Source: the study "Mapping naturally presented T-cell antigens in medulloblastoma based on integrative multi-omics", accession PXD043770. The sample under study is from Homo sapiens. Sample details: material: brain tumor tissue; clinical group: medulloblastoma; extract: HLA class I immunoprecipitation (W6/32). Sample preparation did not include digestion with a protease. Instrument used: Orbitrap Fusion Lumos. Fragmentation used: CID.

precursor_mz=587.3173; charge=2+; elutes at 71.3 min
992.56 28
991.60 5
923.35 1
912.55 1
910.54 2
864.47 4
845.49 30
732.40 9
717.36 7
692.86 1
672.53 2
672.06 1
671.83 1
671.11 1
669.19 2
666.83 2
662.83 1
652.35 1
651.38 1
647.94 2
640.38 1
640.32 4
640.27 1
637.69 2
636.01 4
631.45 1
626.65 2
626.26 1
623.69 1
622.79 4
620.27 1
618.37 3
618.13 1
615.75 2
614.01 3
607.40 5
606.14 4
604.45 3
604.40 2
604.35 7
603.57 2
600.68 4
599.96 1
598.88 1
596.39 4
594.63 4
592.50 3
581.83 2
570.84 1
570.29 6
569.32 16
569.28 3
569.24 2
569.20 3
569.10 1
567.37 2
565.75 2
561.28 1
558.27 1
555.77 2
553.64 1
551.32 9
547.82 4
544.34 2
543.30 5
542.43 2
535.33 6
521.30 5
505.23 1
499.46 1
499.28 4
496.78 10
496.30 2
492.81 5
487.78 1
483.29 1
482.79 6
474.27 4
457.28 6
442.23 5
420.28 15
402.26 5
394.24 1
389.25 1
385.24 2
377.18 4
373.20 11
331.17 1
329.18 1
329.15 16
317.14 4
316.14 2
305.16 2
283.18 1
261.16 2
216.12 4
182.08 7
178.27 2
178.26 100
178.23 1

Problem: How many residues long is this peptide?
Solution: It has 9 residues.

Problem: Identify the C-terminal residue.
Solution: Y (tyrosine).

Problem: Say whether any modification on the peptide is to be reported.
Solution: Negative.

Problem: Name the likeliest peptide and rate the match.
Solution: {"KSQIFQIFY": "99%"}

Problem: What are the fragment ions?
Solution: y1 182.08, y2 329.15, internal SQI 329.18, y3 442.23, b4 457.28, b8-H2O++ 487.78, b8++ 496.78, y4 570.29, b5 604.35, y5 717.36, b6 732.40, b7 845.49, b8 992.56

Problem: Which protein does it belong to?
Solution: NPC intracellular cholesterol transporter 1 (NPC1, O15118), residues 1217 to 1225.

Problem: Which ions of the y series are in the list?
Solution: y1, y2, y3, y4 and y5.